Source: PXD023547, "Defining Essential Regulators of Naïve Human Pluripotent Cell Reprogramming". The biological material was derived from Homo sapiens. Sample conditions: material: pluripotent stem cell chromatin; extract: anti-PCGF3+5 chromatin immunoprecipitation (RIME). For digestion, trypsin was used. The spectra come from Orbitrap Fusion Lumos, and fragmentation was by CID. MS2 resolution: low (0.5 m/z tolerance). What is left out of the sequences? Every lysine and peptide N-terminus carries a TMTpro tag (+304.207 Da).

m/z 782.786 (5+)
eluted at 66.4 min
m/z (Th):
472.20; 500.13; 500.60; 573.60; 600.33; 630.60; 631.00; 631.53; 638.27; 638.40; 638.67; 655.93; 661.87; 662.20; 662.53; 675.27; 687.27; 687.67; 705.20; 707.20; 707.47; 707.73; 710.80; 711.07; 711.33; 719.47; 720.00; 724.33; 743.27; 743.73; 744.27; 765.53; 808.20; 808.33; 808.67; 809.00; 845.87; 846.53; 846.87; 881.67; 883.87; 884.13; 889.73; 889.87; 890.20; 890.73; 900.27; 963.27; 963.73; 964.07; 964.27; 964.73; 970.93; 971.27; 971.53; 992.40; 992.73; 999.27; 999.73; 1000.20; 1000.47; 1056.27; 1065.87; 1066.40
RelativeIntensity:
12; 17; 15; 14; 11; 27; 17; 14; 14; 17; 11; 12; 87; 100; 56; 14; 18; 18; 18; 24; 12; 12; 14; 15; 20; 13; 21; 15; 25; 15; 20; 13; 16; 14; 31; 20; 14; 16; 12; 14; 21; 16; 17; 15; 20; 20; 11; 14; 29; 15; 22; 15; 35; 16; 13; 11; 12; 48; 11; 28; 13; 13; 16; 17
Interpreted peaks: {"675.27": "y5", "808.67": "y13^2+", "890.20": "y14^2+", "963.73": "y15^2+", "1056.27": "y17^2+", "719.47": "b4", "992.73": "b12^2+", "999.27": "y16^2+ or y8"}
Interpretation: ADNNFNKEQQ[Deamidated]NAFYEILNM[Oxidation]PNLNEEQR picked at isotope +1 (confidence 35%) or ADNNFNKEQ[Deamidated]QNAFYEILNM[Oxidation]PNLNEEQR picked at isotope +1 (confidence 35%)